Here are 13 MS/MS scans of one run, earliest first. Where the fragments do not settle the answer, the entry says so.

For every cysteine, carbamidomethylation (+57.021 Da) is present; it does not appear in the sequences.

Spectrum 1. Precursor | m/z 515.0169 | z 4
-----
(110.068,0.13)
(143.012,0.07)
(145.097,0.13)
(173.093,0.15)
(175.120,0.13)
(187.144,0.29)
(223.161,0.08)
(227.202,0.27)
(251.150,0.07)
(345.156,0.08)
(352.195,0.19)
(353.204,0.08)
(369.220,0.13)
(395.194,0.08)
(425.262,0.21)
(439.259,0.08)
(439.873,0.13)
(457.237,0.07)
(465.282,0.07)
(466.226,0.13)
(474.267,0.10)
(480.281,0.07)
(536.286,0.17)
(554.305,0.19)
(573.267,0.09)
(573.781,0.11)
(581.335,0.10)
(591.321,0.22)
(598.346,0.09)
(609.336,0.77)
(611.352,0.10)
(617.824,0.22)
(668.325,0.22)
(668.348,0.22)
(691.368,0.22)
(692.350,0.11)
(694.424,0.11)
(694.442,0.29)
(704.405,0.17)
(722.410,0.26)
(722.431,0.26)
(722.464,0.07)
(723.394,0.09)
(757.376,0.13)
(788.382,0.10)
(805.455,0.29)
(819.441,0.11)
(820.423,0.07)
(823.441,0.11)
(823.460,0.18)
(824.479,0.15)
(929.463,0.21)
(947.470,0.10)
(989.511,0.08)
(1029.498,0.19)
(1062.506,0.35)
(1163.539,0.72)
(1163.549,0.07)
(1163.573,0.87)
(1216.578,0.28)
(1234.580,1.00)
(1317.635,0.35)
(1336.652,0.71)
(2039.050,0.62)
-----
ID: TLHLSGLTATDQQHEHIR
Match probability: 99%
Lower-ranked matches: none close
Modifications: none; Elemental formula: C87H141N29O29; From protein: Serpin domain-containing protein (T265_11935, A0A074YX56)
What each peak is:
* 1234.58 = y(10)
* 609.34 = b(6)
* 1317.64 = y(11)-H2O
* 1062.51 = y(8)
* 805.46 = b(8)-H2O
* 187.14 = a(2)
* 1216.58 = y(10)-H2O
* 722.41 = b(7)
* 591.32 = b(6)-H2O
* 691.37 = y(5)
* 668.33 = y(11)^2
* 929.46 = y(7)-H2O
* 425.26 = y(3)
* 554.31 = y(4)
* 352.20 = b(3)
* 823.46 = b(8)
* 536.29 = y(4)-H2O
* 704.41 = b(7)-H2O
* 173.09 = TA internal
* 145.10 = TA-CO internal
* 175.12 = y(1)
* 694.42 = a(7)
* 819.44 = y(6)
* 573.78 = y(9)-NH3^2
* 947.47 = y(7)
* 581.34 = a(6)
* 788.38 = y(14)-NH3^2
* 573.27 = y(9)-H2O^2
* 353.20 = b(3) isotope
* 251.15 = LH internal
* 465.28 = b(4)
* 1163.55 = y(9)

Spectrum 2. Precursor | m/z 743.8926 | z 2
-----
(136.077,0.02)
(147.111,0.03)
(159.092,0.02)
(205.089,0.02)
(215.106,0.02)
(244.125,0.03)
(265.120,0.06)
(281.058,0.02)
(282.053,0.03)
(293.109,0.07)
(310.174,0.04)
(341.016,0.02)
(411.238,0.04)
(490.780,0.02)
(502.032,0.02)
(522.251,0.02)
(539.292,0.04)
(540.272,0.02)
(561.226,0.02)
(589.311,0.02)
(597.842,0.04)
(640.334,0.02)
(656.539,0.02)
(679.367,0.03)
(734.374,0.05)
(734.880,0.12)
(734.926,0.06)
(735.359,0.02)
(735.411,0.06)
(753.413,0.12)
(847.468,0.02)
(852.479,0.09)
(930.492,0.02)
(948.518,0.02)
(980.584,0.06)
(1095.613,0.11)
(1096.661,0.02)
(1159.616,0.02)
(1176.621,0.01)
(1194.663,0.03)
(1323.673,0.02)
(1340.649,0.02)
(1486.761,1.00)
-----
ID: EYVDKVLTQTYK
Match probability: 99%
Lower-ranked matches: none close
Modifications: none; Elemental formula: C68H107N15O22
What each peak is:
* 734.88 = parent-H2O^2
* 753.41 = y(6)
* 1095.61 = y(9)
* 852.48 = y(7)
* 293.11 = b(2)
* 735.41 = y(6)-H2O
* 265.12 = a(2)
* 980.58 = y(8)
* 734.37 = b(6)
* 411.24 = y(3)
* 310.17 = y(2)
* 597.84 = y(10)^2
* 539.29 = y(4)
* 147.11 = y(1)
* 679.37 = y(11)^2
* 1194.66 = y(10)
* 640.33 = y(5)
* 735.36 = parent-NH3^2
* 215.11 = VD internal
* 522.25 = y(4)-NH3
* 847.47 = b(7)
* 930.49 = b(8)-H2O
* 1340.65 = b(11)
* 136.08 = immonium Y
* 490.78 = y(8)^2
* 589.31 = b(10)^2
* 948.52 = b(8)
* 1159.62 = b(10)-H2O
* 1323.67 = b(11)-NH3
* 1176.62 = y(10)-H2O

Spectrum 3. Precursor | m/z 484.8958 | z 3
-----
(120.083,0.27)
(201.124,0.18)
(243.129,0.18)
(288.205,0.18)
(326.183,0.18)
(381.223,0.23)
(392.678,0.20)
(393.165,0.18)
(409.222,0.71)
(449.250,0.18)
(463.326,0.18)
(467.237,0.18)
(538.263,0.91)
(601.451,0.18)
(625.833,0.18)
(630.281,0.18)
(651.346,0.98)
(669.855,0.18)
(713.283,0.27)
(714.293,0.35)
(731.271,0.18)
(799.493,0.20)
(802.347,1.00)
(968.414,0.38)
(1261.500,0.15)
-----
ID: HETFDTALESFR
Match probability: 90%
Lower-ranked matches: none close
Modifications: none; Elemental formula: C64H93N17O22; From protein: Uncharacterized protein (T265_13055, A0A075AI56)
What each peak is:
* 802.35 = b(7)
* 651.35 = y(5)
* 538.26 = y(4)
* 409.22 = y(3)
* 120.08 = immonium F
* 713.28 = b(6)-H2O
* 392.68 = b(7)-H2O^2
* 326.18 = y(5)^2

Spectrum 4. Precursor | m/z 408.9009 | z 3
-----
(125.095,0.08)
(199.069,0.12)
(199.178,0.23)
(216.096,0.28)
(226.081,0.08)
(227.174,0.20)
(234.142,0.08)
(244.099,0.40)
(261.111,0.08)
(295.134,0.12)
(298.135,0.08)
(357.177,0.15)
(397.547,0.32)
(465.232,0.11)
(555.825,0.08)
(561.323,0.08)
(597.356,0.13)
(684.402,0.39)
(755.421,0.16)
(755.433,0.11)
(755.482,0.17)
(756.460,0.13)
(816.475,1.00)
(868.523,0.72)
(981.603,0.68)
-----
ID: NEILASLHLSK
Match probability: 99%
Lower-ranked matches: none close
Modifications: none; Elemental formula: C54H93N15O17
What each peak is:
* 868.52 = y(8)
* 981.60 = y(9)
* 684.40 = y(6)
* 216.10 = a(2)
* 199.18 = IL-CO internal
* 227.17 = IL internal
* 357.18 = b(3)
* 597.36 = y(5)
* 755.43 = y(7)
* 226.08 = b(2)-H2O
* 234.14 = y(2)
* 555.83 = y(10)^2

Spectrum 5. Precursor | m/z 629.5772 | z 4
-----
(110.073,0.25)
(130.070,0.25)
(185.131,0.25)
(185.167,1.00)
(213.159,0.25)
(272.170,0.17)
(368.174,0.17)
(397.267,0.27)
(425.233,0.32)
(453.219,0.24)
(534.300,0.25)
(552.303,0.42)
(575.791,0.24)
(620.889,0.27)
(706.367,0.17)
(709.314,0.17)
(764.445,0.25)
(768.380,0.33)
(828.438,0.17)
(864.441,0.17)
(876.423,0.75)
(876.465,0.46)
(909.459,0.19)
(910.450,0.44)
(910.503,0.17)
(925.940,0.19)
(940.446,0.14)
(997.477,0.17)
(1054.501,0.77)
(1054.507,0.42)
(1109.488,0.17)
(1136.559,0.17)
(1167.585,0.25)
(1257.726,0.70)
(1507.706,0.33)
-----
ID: VILAMHVPFGGPEIGANDYHHLK
Match probability: 90%
Lower-ranked matches: none close
Modifications: none; Elemental formula: C116H175N31O30S
What each peak is:
* 185.17 = a(2)
* 876.42 = y(16)^2
* 1054.51 = y(9)
* 768.38 = y(21)^3
* 1507.71 = y(14)
* 1167.59 = y(10)
* 110.07 = immonium H
* 185.13 = LA internal
* 213.16 = b(2)
* 764.45 = b(7)
* 453.22 = LAMH internal
* 575.79 = y(10)-NH3^2
* 368.17 = MHV internal
* 997.48 = y(8)

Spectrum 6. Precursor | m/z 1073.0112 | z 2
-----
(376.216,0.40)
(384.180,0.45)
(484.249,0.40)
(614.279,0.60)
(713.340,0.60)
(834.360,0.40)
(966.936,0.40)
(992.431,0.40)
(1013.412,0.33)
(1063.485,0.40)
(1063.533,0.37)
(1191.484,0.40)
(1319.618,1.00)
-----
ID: IVYYGMVQQATGENWETR
Match probability: 90%
Lower-ranked matches: none close
Modifications: none; Elemental formula: C95H141N25O30S
What each peak is:
* 1319.62 = y(11)
* 1063.49 = y(9)
* 376.22 = b(3)
* 834.36 = y(6)
* 966.94 = y(16)^2
* 992.43 = y(8)

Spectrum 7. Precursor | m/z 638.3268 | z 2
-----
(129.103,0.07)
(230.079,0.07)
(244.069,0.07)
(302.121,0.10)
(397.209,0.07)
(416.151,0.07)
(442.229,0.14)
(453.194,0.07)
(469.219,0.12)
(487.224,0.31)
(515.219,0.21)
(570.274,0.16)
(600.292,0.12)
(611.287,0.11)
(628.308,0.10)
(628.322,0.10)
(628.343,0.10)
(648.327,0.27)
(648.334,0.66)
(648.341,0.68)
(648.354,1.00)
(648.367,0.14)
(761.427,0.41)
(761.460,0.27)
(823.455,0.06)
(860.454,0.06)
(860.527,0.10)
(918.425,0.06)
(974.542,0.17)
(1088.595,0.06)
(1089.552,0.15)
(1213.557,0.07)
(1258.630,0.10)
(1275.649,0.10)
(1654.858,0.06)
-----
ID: WDNVIPFTAGR
Match probability: 99%
Lower-ranked matches: none close
Modifications: none; Elemental formula: C59H86N16O16; From protein: Cystatin domain-containing protein (T265_05913, A0A074ZU54)
What each peak is:
* 648.34 = y(6)
* 761.43 = y(7)
* 487.22 = a(4)
* 515.22 = b(4)
* 974.54 = y(9)
* 1089.55 = y(10)
* 442.23 = DNVI internal
* 611.29 = b(5)-NH3
* 302.12 = b(2)
* 860.53 = y(8)
* 628.31 = b(5)
* 1275.65 = parent
* 416.15 = b(3)

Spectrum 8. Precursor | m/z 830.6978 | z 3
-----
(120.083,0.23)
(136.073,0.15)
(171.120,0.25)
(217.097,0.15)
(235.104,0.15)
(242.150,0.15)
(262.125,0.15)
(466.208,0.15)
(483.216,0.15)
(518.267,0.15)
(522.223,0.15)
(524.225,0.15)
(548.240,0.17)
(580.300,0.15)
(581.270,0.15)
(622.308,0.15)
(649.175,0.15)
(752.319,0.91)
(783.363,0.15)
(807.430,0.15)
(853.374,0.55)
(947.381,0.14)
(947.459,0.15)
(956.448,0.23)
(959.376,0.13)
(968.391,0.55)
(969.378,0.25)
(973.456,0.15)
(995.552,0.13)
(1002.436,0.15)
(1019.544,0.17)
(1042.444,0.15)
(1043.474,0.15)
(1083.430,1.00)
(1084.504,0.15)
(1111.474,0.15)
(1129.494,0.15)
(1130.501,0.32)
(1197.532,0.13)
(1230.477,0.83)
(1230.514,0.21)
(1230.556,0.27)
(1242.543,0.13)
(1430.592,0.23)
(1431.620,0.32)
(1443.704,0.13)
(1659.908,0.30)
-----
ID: AVAGYYANYSSLFDDTGDNFGDK
Match probability: 90%
Lower-ranked matches: none close
Modifications: none; Elemental formula: C111H152N26O40; From protein: V-type proton ATPase subunit d 2 (T265_11160, A0A074Z424)
What each peak is:
* 1083.43 = y(10)
* 752.32 = y(7)
* 1230.48 = y(11)
* 853.37 = y(8)
* 968.39 = y(9)
* 1130.50 = b(11)-NH3
* 171.12 = b(2)
* 969.38 = y(9) isotope
* 120.08 = immonium F
* 956.45 = b(9)-NH3
* 1430.59 = y(13)
* 235.10 = YA internal
* 242.15 = b(3)
* 973.46 = b(9)
* 1042.44 = b(10)-H2O
* 1043.47 = b(10)-NH3
* 1129.49 = b(11)-H2O
* 1242.54 = b(12)-H2O

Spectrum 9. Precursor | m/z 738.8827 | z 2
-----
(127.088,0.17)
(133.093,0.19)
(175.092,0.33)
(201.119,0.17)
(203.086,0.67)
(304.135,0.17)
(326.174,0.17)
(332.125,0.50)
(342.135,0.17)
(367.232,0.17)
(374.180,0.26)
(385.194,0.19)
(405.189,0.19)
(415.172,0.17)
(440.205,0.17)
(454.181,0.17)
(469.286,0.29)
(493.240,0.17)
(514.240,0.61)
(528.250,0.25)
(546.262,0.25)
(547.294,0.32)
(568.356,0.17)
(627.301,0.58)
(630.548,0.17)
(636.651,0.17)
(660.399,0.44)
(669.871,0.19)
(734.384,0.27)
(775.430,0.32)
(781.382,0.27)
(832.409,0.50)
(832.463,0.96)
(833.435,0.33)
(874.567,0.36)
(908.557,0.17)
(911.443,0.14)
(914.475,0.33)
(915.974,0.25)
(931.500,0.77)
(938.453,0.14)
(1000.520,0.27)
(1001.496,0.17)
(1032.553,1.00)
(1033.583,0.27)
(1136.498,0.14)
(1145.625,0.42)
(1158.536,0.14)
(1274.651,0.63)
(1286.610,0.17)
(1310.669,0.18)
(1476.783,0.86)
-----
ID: AMELTVGDIVLCR
Match probability: 99%
Lower-ranked matches: none close
Modifications: only the fixed ones; Elemental formula: C62H109N17O20S2
What each peak is:
* 1032.55 = y(9)
* 931.50 = y(8)
* 203.09 = b(2)
* 1274.65 = y(11)
* 627.30 = b(6)-H2O
* 332.13 = b(3)
* 832.41 = y(7)
* 660.40 = y(5)
* 1145.63 = y(10)
* 914.48 = y(8)-NH3
* 175.09 = a(2)
* 775.43 = y(6)
* 547.29 = y(4)
* 374.18 = MEL internal
* 528.25 = b(5)-H2O
* 546.26 = b(5)
* 201.12 = TV internal
* 304.14 = a(3)

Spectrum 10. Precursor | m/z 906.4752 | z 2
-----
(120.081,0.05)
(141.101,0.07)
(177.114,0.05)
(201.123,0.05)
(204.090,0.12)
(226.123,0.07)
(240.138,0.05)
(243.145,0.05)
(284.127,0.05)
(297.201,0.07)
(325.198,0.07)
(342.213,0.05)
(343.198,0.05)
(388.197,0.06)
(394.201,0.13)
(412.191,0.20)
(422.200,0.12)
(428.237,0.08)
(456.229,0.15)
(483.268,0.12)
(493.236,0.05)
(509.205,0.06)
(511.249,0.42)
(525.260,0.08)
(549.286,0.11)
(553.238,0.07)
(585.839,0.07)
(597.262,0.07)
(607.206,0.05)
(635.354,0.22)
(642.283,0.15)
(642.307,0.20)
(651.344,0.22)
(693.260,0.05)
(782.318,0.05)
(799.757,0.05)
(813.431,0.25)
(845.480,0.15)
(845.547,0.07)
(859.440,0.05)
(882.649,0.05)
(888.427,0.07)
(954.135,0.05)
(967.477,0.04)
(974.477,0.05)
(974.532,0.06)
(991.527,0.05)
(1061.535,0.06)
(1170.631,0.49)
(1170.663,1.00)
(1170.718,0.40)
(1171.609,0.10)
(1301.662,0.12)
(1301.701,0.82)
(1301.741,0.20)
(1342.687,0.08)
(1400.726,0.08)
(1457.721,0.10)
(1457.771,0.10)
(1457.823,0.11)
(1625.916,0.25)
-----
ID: DAPAGVMPVEPLPYLSR
Match probability: 99%
Lower-ranked matches: none close
Modifications: none; Elemental formula: C82H130N20O24S
What each peak is:
* 1170.66 = y(10)
* 1301.70 = y(11)
* 511.25 = b(6)
* 1625.92 = y(15)
* 813.43 = y(15)^2
* 651.34 = y(11)^2
* 635.35 = y(5)
* 412.19 = b(5)
* 456.23 = PAGVM internal
* 642.28 = b(7)
* 845.48 = y(7)
* 1457.77 = y(13)
* 1400.73 = y(12)
* 226.12 = PAG internal
* 585.84 = y(10)^2
* 974.53 = y(8)
* 201.12 = LS internal
* 240.14 = APA internal
* 284.13 = b(3)
* 493.24 = b(6)-H2O
* 967.48 = b(10)

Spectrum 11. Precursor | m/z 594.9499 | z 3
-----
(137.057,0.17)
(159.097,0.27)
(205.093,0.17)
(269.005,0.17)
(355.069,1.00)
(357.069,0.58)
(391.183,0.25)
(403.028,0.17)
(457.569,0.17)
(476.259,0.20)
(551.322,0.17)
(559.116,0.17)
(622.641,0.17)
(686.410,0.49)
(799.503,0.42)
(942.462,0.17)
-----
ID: ALLGGCNLNATSSDYAR
Match probability: 60%
Lower-ranked matches: none close
What each peak is:
* 391.18 = y(7)-H2O^2

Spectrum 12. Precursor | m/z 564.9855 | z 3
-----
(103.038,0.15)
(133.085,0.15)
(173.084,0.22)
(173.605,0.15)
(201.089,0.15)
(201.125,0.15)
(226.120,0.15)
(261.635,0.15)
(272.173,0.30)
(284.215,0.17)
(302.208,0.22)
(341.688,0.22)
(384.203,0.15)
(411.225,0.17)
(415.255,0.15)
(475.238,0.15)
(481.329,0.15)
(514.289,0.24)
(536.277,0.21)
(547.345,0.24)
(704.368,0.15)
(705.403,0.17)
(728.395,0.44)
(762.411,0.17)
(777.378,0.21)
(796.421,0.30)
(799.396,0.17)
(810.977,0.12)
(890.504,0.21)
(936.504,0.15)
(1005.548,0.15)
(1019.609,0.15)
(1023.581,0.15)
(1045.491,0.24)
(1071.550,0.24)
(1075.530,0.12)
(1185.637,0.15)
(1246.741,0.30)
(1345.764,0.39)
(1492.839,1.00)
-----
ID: GLIPQLFQNPAEIPR
Match probability: 90%
Lower-ranked matches: none close
Modifications: none; Elemental formula: C78H125N21O21
What each peak is:
* 796.42 = y(7)
* 272.17 = y(2)
* 514.29 = y(4)
* 1071.55 = y(9)
* 341.69 = y(6)^2
* 536.28 = y(9)^2
* 705.40 = y(12)^2

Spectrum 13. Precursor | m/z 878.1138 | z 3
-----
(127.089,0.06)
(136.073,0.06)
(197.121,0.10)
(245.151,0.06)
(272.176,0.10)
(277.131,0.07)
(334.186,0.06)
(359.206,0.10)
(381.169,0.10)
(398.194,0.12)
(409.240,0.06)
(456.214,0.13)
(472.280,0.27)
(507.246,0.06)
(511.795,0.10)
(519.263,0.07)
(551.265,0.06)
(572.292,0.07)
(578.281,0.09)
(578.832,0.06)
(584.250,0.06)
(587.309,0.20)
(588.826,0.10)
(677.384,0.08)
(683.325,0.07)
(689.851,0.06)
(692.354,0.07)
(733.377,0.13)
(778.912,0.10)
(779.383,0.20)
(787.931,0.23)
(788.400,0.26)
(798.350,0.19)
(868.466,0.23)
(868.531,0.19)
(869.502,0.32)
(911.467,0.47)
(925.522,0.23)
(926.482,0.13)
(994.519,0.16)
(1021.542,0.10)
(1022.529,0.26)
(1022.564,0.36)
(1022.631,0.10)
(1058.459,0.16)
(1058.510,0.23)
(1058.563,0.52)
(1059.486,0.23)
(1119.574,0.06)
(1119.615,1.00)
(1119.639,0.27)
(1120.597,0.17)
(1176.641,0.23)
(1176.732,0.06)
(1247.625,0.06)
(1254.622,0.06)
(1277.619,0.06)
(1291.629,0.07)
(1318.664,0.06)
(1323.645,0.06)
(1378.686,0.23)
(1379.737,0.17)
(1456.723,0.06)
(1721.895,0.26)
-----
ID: LHM[Oxidation]WVDLFPVSDGPPGPAIDISPR
Match probability: 99%
Lower-ranked matches: none close
Modifications: oxidation on M3; Elemental formula: C121H182N30O34S
What each peak is:
* 1119.62 = y(11)
* 911.47 = b(7)
* 1022.56 = y(10)
* 472.28 = y(4)
* 1721.90 = y(17)
* 925.52 = y(9)
* 868.47 = y(8)
* 787.93 = y(16)^2
* 1058.51 = b(8)
* 1176.64 = y(12)
* 1378.69 = y(14)
* 779.38 = y(16)-NH3^2
* 587.31 = y(5)
* 798.35 = b(6)
* 994.52 = b(8)-CH4SO
* 456.21 = b(7)^2
* 398.19 = b(3)
* 511.80 = y(10)^2
* 588.83 = y(12)^2
* 272.18 = y(2)
* 359.21 = y(3)
* 778.91 = y(16)-H2O^2
* 578.28 = b(9)^2
* 683.33 = b(5)
* 1291.63 = y(13)
* 334.19 = b(3)-CH4SO
* 584.25 = b(4)
* 689.85 = y(14)^2
* 1254.62 = b(10)
* 1323.65 = b(11)-H2O
* 1456.72 = b(12)

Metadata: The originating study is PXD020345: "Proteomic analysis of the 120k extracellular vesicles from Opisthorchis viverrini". The sample was prepared from Opisthorchis viverrini. Vesicles from adult fluke culture medium purified by ultracentrifugation and an iodixanol gradient; trypsin shaving, sonication cargo release, Triton/SDS membrane solubilisation; in-gel digestion (5 slices); Eksigent nanoLC C18, TripleTOF 6600, positive mode, information-dependent acquisition. Recorded for this sample: material: 120k extracellular vesicles from adult worm excretory/secretory products; medium: RPMI 1640 with 1% glucose; extract: intravesicular cargo proteins (sonication release); fraction: gel slice 3. The peptides come from proteins digested with trypsin. Measurements were performed with TripleTOF 6600 as the instrument.